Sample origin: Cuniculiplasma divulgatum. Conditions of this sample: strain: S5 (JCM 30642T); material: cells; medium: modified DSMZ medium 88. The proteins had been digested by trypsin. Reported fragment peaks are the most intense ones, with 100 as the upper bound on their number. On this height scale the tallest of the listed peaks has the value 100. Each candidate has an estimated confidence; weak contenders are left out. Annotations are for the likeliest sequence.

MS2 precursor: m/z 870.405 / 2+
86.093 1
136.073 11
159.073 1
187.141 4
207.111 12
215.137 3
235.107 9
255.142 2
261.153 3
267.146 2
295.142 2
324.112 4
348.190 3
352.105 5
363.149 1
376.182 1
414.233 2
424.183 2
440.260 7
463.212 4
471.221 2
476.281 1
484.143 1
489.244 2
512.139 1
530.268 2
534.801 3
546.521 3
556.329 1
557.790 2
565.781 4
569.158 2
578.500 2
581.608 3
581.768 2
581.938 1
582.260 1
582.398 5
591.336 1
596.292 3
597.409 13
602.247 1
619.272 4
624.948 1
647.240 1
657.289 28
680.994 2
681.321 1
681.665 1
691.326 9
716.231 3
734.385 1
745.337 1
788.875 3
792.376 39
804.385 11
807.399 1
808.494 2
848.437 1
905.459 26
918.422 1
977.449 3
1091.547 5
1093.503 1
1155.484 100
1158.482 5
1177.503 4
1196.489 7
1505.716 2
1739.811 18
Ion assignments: 136.073 = immonium Y, 207.111 = a2, 235.107 = b2, 788.875 = y14²⁺, 1505.716 = y13, 1739.811 = parent
Leading candidate: YAQQHVEEAATYAMK
Estimated confidence: 60%
Could also be: none in contention